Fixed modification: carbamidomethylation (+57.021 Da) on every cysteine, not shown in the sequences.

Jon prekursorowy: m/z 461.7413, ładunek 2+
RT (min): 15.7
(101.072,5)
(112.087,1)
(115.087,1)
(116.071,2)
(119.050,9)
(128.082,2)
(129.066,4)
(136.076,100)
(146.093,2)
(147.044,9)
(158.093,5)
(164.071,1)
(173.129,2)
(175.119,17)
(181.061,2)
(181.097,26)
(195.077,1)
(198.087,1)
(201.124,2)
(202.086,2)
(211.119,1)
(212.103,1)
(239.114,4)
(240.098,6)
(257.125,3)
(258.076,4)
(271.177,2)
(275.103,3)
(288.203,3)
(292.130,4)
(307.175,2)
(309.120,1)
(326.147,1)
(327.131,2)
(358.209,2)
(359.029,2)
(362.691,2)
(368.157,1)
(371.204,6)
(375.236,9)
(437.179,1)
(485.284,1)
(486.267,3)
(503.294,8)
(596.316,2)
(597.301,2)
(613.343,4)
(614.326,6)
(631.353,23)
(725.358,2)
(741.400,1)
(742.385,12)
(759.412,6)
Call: YQQQSLR
P(correct): 0.99
Modified residues: none | Theoretical neutral mass: 921.4668 Da | Precursor error: +1.3 ppm | Explained intensity: 71% | Cleavages seen: 6 of 6 | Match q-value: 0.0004 | Precursor neutral mass: 921.468 Da | Order not shown by the fragments: none
Fragment annotation: imm Y 136.08 | y5 631.35 | y1 175.12 | y6-NH3 742.39 | y3 375.24 | y4 503.29 | y6 759.41 | y6-H2O++ 371.20 | y5-NH3 614.33 | y1-NH3 158.09 | imm Q 101.07 | b2 292.13 | y5-H2O 613.34 | y2 288.20 | b2-NH3 275.10 | int QQ 257.13 | y4-NH3 486.27 | y2-NH3 271.18 | int SL-CO 173.13 | y3-NH3 358.21 | y5-H2O++ 307.18 | int SL 201.12 | y4-H2O 485.28 | y6-H2O 741.40 | imm R-NH3 112.09

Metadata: Protein cleavage by trypsin. Spectra were acquired on Q Exactive.